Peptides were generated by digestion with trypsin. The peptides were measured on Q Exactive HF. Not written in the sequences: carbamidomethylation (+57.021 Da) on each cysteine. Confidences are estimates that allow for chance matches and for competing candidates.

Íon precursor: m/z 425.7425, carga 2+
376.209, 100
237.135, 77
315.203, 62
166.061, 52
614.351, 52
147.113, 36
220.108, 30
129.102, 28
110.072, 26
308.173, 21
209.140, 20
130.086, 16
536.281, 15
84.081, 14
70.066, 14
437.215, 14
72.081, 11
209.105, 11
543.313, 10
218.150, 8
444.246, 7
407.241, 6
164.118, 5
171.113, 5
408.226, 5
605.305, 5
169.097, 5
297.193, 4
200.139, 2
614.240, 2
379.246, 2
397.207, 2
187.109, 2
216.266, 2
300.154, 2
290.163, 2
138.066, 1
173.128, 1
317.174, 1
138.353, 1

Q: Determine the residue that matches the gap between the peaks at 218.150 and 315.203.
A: Observed 97.053, residue mass 97.053, matched to proline (P).

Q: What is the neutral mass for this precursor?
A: With 1.00728 as the proton mass, (m/z − 1.00728) × 2 = 849.470 Da.

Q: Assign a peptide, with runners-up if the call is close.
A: VHAVEPAK [99%]

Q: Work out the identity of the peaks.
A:
imm P	70.066
imm V	72.081
imm K-NH3	84.081
imm H	110.072
y1-H2O	129.102
y1-NH3	130.086
y1	147.113
internal PA	169.097
internal AV	171.113
y2-H2O	200.139
internal HA	209.105
a2	209.140
y2	218.150
b2	237.135
b3-H2O	290.163
y3-H2O	297.193
internal AVE	300.154
b3	308.173
y3	315.203
b6++	317.174
y7++	376.209
a4	379.246
internal AVEP	397.207
b4	407.241
internal HAVE	437.215
y4	444.246
b5	536.281
y5	543.313
y6	614.351

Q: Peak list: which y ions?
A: y1, y2, y3, y4, y5, y6 and y7.